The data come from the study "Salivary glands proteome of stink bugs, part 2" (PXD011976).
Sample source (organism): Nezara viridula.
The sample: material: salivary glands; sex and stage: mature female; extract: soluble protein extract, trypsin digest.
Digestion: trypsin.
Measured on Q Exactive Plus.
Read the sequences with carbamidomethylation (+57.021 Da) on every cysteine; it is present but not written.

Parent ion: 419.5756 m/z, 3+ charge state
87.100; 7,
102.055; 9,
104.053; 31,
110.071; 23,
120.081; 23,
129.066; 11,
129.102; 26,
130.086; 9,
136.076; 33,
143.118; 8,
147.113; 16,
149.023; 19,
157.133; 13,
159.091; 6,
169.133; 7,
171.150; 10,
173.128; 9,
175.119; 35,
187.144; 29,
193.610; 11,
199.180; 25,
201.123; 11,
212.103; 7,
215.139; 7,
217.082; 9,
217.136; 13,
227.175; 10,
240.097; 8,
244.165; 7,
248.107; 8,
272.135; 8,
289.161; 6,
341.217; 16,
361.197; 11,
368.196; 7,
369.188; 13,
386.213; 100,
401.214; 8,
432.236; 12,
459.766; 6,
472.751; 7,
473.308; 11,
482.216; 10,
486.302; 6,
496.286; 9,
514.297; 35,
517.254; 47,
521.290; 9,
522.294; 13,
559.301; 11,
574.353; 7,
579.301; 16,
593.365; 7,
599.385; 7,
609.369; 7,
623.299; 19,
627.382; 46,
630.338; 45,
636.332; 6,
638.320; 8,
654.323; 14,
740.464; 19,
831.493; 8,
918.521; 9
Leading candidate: KGQSLIIMPNR, 99%
Modified residues: none; Chemical formula: C54H97N17O15S; Monoisotopic mass: 1255.7071 Da; Error: -1.7 ppm; Matched intensity: 46%; Bond coverage: 7 of 10; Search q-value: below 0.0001; Source protein: Tr-type G domain-containing protein (NEZAVI_LOCUS423, A0A9P0GV14); Neutral mass: 1255.705 Da
Peak annotations:
- 386.213: y3
- 517.254: y4
- 627.382: b6
- 630.338: y5
- 175.119: y1
- 514.297: b5
- 104.053: imm. M
- 740.464: b7
- 369.188: y3-NH3
- 193.610: y3++
- 201.123: int(SL)
- 173.128: int(SL-CO)
- 496.286: b5-H2O
- 272.135: y2-NH3
- 401.214: b4
- 609.369: b6-H2O
- 212.103: int(PN)
- 599.385: a6
- 486.302: a5
- 289.161: y2
Likely co-fragmented peptide: LLLSGSITPTKK [z=3] - y1 147.113, b2 227.175, y4 473.308, y5 574.353, y8 831.493, y9 918.521